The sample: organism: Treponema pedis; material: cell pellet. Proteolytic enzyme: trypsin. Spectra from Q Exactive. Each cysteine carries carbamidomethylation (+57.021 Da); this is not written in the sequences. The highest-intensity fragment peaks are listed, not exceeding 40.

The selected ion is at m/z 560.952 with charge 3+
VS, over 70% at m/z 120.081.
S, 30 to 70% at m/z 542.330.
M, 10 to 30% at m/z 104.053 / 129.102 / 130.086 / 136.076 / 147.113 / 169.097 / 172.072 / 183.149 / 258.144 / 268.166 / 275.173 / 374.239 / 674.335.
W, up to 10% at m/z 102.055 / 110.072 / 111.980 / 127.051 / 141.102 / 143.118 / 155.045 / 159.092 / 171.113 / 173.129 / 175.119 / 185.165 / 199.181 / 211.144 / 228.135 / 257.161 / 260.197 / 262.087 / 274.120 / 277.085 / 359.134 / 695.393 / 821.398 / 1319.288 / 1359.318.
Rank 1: GNFGFIGGM(ox)EIPAVQK, high, 90%
PTMs: oxidation on M9; Chemical formula: C76H117N19O22S; Share of listed intensity explained: 76%; Backbone bonds with an ion: 5 of 15; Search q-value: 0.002; Source protein: Membrane lipoprotein TmpC (TPE_1411, S6A3W3); Measured neutral mass: 1679.834 Da
Peak labels:
immonium E	102.06
immonium M	104.05
immonium F	120.08
y1-H2O	129.10
y1-NH3	130.09
internal-PA-CO	141.10
internal-IG-CO	143.12
y1	147.11
b2-NH3	155.05
internal-PA	169.10
internal-IG	171.11
b2	172.07
internal-IP-CO	183.15
internal-IP	211.14
internal-VQ	228.14
y2-H2O	257.16
y2-NH3	258.14
internal-GGM(ox)	262.09
internal-PAV	268.17
y2	275.17
internal-M(ox)E	277.09
b4-NH3	359.13
y3	374.24
y5	542.33